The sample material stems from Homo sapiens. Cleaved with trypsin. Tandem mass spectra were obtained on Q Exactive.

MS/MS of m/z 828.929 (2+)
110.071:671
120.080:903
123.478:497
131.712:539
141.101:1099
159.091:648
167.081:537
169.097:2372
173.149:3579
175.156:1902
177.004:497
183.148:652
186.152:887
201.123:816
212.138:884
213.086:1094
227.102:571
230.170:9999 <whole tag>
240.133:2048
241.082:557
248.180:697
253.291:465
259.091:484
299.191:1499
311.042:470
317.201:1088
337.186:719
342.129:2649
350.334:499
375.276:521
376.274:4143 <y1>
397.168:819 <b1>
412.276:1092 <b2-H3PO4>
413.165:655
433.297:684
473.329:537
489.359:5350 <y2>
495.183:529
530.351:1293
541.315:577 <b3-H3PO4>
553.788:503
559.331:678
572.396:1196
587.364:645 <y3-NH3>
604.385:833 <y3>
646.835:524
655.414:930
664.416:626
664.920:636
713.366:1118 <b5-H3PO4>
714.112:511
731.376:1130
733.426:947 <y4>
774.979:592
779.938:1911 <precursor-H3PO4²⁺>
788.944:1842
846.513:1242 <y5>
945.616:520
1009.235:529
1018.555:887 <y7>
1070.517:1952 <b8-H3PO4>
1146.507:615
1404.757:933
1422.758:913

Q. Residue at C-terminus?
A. It is lysine (K).

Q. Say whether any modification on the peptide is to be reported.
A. Yes. Mods: a TMT 6/10/11-plex tag on the N-terminus, phosphorylation on S1 and a TMT 6/10/11-plex tag on K10.

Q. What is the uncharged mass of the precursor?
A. It comes to 1655.843 Da, via (m/z − 1.00728) × 2.

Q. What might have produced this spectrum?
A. {"[+229.1629]-S[+79.9663]LEGDLEDLK[+229.1629]": 0.99}